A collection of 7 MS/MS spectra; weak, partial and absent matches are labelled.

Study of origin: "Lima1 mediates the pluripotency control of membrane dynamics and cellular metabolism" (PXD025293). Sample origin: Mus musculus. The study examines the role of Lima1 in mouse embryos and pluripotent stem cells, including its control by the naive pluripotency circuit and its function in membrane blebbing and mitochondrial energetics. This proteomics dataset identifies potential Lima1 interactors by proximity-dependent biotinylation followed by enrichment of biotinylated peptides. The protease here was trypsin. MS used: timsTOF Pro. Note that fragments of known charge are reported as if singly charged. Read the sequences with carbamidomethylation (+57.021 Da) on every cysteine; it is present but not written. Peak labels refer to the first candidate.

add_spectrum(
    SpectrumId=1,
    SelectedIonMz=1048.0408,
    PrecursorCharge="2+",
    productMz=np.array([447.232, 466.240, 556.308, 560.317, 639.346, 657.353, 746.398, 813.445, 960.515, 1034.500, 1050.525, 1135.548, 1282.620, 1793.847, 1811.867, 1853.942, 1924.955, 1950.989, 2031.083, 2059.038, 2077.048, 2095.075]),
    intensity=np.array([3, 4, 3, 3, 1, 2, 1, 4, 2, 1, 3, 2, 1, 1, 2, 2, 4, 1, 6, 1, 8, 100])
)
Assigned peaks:
447.232: y3
560.317: y4
746.398: y5
1034.500: y8
1135.548: y9
1282.620: y10
1811.867: y17
1924.955: y18
556.308: b7
657.353: b8
813.445: b10
960.515: b11
1793.847: y17-H2O
639.346: b8-H2O
Proposed peptides:
1. VALGSGATGVFTNSSWLWNK, probability 0.90
Formula: C96H143N25O28; Calculated mass: 2094.0534 Da; Matched intensity: 20%; Bond coverage: 10 of 19

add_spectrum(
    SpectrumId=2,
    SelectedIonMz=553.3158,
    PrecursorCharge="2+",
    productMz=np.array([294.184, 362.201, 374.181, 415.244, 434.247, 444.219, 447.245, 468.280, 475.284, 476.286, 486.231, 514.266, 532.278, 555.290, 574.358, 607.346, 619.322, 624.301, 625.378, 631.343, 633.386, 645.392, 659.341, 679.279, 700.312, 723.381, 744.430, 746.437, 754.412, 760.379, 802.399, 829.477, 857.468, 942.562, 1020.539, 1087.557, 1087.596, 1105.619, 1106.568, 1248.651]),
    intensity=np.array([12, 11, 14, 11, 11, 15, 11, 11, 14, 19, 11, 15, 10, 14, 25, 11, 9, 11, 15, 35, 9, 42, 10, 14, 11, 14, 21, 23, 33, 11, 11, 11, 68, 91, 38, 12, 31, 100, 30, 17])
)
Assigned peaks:
362.201: y3
475.284: y4
574.358: y5
645.392: y6
746.437: y7
829.477: y8
415.244: y8²⁺
942.562: y9
532.278: b5
631.343: b6
744.430: b7
514.266: b5-H2O
1105.619: parent
Proposed peptides:
1. YLT[Dehydrated]TAVITNK, probability 0.85
Formula: C51H84N12O15; Calculated mass: 1104.6179 Da; Matched intensity: 46%; Bond coverage: 7 of 9

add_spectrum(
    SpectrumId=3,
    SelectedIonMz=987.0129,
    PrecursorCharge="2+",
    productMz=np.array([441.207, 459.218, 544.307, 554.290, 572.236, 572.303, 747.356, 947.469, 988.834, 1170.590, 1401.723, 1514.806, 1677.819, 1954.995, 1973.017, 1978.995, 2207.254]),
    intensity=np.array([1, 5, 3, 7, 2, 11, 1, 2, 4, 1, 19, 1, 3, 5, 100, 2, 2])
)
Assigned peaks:
747.356: y6
947.469: y8
1401.723: y12
1514.806: y13
459.218: b5
572.303: b6
441.207: b5-H2O
554.290: b6-H2O
544.307: a6
1973.017: parent
Proposed peptides:
1. TGTQALPPLFSLGYHQSR, probability 0.60

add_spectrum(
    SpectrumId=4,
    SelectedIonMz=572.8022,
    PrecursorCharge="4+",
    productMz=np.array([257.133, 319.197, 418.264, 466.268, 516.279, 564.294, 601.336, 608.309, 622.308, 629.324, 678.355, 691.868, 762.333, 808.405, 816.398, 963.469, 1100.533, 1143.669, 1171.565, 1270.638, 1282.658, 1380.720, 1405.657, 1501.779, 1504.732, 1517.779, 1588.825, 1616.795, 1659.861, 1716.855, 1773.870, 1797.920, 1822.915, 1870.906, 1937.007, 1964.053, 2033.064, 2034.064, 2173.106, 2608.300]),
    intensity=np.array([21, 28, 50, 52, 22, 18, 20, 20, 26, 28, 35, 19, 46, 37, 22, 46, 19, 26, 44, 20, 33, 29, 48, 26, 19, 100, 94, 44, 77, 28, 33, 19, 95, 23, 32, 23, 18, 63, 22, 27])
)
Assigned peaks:
319.197: y3
418.264: y4
1380.720: y12
1517.779: y13
1588.825: y14
1659.861: y15
1822.915: y16
608.309: y16³⁺
2033.064: y18
678.355: y18³⁺
466.268: b5
629.324: b6
1870.906: b17
963.469: y9-NH3
2173.106: y20-H2O
601.336: a6
516.279: internal PLYAA
Proposed peptides:
1. PGTPLYAAHFRPGQYVDVTAK, probability 0.85
Formula: C106H158N28O29; Calculated mass: 2287.1750 Da; Matched intensity: 52%; Bond coverage: 8 of 20

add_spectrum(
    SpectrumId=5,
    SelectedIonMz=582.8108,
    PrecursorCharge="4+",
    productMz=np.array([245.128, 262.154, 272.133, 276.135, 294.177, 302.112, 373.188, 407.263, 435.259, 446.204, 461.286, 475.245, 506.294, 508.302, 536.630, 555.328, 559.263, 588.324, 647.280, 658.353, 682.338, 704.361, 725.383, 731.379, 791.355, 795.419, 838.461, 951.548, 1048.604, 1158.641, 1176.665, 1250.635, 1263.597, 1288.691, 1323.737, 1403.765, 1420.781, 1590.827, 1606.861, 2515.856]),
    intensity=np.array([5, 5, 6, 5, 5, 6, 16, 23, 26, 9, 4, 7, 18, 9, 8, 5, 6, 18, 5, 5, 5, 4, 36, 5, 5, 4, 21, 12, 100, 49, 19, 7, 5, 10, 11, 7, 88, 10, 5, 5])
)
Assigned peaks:
475.245: y3
588.324: y4
725.383: y5
838.461: y6
951.548: y7
1048.604: y8
1176.665: y9
1323.737: y10
1420.781: y11
1606.861: y12
435.259: b4
506.294: b5
1403.765: y11-NH3
795.419: y12-NH3²⁺
704.361: b7-H2O
1263.597: b11-NH3
294.177: a3
407.263: a4
245.128: internal PF
276.135: internal FQ
302.112: internal DW
373.188: internal PFQ
461.286: internal PLIH
559.263: internal WPFQ
Proposed peptides:
1. [Glu->pyro-Glu]-EPLLATDWPFQPLIHLYHR, probability 0.70

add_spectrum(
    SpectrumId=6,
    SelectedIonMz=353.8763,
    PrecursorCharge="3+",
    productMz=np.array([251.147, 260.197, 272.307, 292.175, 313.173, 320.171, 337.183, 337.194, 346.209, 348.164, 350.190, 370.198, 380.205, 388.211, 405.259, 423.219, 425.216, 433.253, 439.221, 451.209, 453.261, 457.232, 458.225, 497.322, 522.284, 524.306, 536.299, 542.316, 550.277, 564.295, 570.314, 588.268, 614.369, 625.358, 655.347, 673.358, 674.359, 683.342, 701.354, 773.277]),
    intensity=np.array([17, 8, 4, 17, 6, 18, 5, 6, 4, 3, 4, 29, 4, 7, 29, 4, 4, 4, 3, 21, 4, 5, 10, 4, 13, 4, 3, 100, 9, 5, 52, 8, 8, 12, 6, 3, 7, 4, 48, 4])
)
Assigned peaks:
260.197: y2
251.147: b2
388.211: b3
457.232: b4
570.314: b5
701.354: b6
370.198: b3-H2O
439.221: b4-H2O
683.342: b6-H2O
542.316: a5
673.358: a6
320.171: internal LHS[Dehydrated]
433.253: internal LHS[Dehydrated]I
451.209: internal HS[Dehydrated]IM
Proposed peptides:
1. HLHS[Dehydrated]IMVLK, probability 0.90
Formula: C49H82N14O10S; Calculated mass: 1058.6059 Da; Matched intensity: 63%; Bond coverage: 6 of 8

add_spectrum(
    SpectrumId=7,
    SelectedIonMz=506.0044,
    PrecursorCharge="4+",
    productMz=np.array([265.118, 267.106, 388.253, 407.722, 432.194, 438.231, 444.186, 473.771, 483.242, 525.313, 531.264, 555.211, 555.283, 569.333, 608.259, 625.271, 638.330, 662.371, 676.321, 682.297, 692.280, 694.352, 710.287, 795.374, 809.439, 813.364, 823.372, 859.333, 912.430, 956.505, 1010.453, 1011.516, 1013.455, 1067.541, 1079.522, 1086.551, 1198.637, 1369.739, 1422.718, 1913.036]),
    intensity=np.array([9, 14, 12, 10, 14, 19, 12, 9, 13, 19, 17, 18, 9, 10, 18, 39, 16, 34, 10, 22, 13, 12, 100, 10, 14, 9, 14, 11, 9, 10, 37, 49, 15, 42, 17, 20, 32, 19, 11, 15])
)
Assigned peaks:
388.253: y3
525.313: y4
662.371: y5
809.439: y6
956.505: y7
1198.637: y9
267.106: b2
710.287: b7
823.372: b8
1067.541: y8-H2O
692.280: b7-H2O
682.297: a7
795.374: a8
Proposed peptides:
1. HEYGS[Dehydrated]PGILEFFHHQLK, probability 0.80